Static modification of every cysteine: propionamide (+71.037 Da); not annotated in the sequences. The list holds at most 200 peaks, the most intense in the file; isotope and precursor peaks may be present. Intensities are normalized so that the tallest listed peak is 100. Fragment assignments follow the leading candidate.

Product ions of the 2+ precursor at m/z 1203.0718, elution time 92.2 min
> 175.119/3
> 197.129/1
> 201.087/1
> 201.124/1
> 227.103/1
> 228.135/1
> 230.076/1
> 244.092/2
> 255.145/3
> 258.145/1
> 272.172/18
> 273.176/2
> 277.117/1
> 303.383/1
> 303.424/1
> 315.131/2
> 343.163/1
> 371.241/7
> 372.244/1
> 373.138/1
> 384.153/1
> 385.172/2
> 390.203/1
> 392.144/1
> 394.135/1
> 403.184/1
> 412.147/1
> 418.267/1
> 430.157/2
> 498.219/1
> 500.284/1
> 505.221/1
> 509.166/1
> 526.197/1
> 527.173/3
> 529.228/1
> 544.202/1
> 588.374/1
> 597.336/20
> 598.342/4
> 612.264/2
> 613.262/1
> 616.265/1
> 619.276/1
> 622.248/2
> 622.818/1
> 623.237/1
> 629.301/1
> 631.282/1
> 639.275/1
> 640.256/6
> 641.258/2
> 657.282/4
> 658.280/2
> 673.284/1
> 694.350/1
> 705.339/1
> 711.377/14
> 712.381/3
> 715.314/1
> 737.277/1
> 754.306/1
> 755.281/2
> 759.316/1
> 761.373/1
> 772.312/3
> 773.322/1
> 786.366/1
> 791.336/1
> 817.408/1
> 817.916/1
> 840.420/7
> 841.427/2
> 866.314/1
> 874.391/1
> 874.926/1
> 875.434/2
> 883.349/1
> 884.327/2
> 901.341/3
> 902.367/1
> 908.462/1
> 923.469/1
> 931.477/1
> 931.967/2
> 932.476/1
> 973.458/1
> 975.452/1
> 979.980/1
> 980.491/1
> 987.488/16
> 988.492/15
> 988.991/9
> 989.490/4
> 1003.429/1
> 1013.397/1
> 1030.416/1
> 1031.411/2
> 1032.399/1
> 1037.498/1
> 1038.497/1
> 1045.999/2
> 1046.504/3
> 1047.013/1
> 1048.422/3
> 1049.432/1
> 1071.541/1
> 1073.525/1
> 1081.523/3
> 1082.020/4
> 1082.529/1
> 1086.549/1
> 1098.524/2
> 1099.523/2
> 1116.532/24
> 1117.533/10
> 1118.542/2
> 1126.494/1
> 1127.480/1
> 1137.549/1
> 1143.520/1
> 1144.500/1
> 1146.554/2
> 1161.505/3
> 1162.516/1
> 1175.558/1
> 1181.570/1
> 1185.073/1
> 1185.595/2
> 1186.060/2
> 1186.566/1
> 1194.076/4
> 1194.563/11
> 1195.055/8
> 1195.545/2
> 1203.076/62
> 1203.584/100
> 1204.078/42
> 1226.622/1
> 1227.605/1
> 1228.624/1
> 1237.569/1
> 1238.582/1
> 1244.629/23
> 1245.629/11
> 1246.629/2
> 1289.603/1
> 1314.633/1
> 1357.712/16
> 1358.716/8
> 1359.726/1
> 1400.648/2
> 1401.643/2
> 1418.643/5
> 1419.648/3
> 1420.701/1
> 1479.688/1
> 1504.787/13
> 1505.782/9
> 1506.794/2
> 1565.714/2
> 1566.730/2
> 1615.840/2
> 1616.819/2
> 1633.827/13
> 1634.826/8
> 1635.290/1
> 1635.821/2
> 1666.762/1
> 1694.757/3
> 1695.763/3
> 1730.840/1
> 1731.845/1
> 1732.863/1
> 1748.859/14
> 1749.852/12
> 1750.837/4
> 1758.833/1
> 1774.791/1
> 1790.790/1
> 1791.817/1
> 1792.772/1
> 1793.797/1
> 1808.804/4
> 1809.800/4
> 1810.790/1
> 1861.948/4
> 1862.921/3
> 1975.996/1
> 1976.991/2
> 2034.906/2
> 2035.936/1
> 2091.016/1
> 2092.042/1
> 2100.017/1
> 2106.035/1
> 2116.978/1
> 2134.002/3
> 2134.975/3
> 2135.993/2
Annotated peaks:
1203.584 → precursor(2+)+i
1203.076 → precursor(2+)
1204.078 → precursor(2+)+2i
1116.532 → y9
1244.629 → y10
597.336 → y5
272.172 → y2
987.488 → y8
1357.712 → y11
988.492 → y8+i
1748.859 → y14
711.377 → y6
1504.787 → y12
1633.827 → y13
1749.852 → y14+i
1245.629 → y10+i
1194.563 → precursor-NH3(2+)
1117.533 → y9+i
1505.782 → y12+i
1195.055 → precursor-NH3(2+)+i
1634.826 → y13+i
1358.716 → y11+i
840.420 → y7
371.241 → y3
640.256 → b7-NH3
1418.643 → b13
1809.800 → b16+i
1194.076 → precursor-H2O(2+)
1808.804 → b16
598.342 → y5+i
657.282 → b7
989.490 → y8+2i
1861.948 → y15
1082.020 → y18(2+)+i
527.173 → b6-NH3
1081.523 → y18(2+)
712.381 → y6+i
1694.757 → b15
1161.505 → b11
1046.504 → y17(2+)+i
1048.422 → b10
772.312 → b8
1419.648 → b13+i
1695.763 → b15+i
175.119 → y1
255.145 → y2-NH3
1118.542 → y9+2i
1098.524 → y9-H2O
1565.714 → b14
1635.821 → y13+2i
1045.999 → y17(2+)
244.092 → b3
1246.629 → y10+2i
430.157 → b5
884.327 → b9-NH3
1401.643 → b13-H2O+i
755.281 → b8-NH3
1976.991 → y16+i
1566.730 → b14+i
1506.794 → y12+2i
1099.523 → y9-H2O+i
875.434 → y14(2+)+i
841.427 → y7+i
273.176 → y2+i
1400.648 → b13-H2O
2034.906 → b18
315.131 → b4
641.258 → b7-NH3+i
658.280 → b7+i
883.349 → b9-H2O
412.147 → b5-H2O
931.477 → y15(2+)
1049.432 → b10+i
1227.605 → y10-NH3
1975.996 → y16
1359.726 → y11+2i
817.408 → y13(2+)
1082.529 → y18(2+)+2i
2091.016 → y17
544.202 → b6
1037.498 → y17-NH3(2+)
694.350 → y6-NH3
1730.840 → y14-H2O
1289.603 → b12
1030.416 → b10-H2O
1162.516 → b11+i
1810.790 → b16+2i
197.129 → internal-VP
1731.845 → y14-H2O+i
639.275 → b7-H2O
817.916 → y13(2+)+i
874.926 → y14(2+)
773.322 → b8+i
754.306 → b8-H2O
500.284 → y4
228.135 → internal-NL
1790.790 → b16-H2O
392.144 → internal-DEF
373.138 → internal-GEAD
230.076 → internal-DN
1226.622 → y10-H2O
1732.863 → y14-H2O+2i
1666.762 → a15
390.203 → internal-EFL
372.244 → y3+i
201.087 → internal-EA
979.980 → y16-NH3(2+)
343.163 → internal-DNL
526.197 → b6-H2O
1047.013 → y17(2+)+2i
277.117 → internal-EF
258.145 → internal-KE
622.818 → y10(2+)
227.103 → internal-PE
Top candidate: GGEADNLDEFLKEFENPEVPR - high
Monoisotopic mass: 2404.1183 Da; Error: +4.5 ppm; Intensity explained: 86%; Backbone bonds with an ion: 18 of 20; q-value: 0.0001; Source protein: Double-strand-break repair protein rad21 homolog (RAD21, O60216); Residues: 407-427; Stretches of unproven order: G1-E3

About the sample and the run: Species of origin: Homo sapiens. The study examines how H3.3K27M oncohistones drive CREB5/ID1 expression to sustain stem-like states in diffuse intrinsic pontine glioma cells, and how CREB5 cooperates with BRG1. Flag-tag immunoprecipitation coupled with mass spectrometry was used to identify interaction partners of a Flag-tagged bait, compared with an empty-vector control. The sample: material: anti-Flag immunoprecipitate from whole-cell lysate; extract: Flag affinity pull-down, SDS-PAGE gel bands. The proteins underwent trypsin digestion. Instrument: Q Exactive HF (fragmentation by HCD).